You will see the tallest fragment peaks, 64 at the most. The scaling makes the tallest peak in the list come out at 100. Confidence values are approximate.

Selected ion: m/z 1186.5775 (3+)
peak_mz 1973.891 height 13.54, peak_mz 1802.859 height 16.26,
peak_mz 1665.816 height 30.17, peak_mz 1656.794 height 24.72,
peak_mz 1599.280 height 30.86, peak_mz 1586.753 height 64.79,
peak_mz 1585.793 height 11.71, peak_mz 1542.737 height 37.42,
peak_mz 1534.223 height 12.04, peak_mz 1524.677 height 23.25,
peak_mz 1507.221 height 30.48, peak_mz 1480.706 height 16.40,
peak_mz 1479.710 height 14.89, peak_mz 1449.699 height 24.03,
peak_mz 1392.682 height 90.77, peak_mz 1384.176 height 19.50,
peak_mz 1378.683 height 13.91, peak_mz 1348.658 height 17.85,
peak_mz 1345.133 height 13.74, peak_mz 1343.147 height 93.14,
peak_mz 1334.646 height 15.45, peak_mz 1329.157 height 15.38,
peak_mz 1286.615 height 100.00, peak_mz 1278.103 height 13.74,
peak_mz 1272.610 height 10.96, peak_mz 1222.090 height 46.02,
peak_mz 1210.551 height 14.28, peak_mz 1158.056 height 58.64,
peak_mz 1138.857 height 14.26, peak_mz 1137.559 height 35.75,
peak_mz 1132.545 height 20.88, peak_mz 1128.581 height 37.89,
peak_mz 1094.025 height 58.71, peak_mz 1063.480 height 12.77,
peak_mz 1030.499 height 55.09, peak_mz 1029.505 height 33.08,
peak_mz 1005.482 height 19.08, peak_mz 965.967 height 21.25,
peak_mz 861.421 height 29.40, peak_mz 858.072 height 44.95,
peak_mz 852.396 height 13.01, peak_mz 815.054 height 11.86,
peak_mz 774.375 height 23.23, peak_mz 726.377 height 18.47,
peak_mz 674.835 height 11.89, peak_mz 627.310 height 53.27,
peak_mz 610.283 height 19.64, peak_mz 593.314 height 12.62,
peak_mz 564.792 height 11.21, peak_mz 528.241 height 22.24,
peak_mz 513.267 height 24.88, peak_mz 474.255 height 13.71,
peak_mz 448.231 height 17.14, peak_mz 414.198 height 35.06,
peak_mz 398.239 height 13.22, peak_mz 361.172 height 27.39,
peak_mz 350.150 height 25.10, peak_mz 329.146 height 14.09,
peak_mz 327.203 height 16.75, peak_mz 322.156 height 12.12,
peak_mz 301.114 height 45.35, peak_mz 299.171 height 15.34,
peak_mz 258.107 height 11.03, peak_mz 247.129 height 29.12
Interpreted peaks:
247.129 y2
258.107 internal QE
299.171 internal ALN
301.114 internal NDA
327.203 internal LVN
329.146 internal VND
361.172 y3
398.239 internal ALNV
414.198 internal NDAL
448.231 b4
474.255 y4
564.792 b12++
674.835 b14++
861.421 b9
965.967 b19++
1029.505 b11
1094.025 b21++
1128.581 b12
1158.056 b22++
1222.090 b23++
1278.103 b24-NH3++
1286.615 b24++
1334.646 b25-NH3++
1343.147 b25++
1348.658 b14
1384.176 b26-NH3++
1392.682 b26++
1449.699 b27++
1479.710 b15
1480.706 b15 M+1
1507.221 b28++
1534.223 b29-NH3++
1542.737 b29++
1599.280 b30++
1665.816 b17
1802.859 b18
Putative peptide: YAGRPASASPAVGYMSVHQQQQQELVNDALNVE [0.99]
Modifications: none
Precursor error: +2.9 ppm
Explained intensity: 63%
Bond coverage: 20 of 32
Taxon: Photorhabdus laumondii
Precursor neutral mass: 3556.711 Da

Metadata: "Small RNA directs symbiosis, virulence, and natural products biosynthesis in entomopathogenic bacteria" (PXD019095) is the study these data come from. Sample origin: Photorhabdus laumondii. Digestion of the proteins employed trypsin. These spectra were measured on Q Exactive.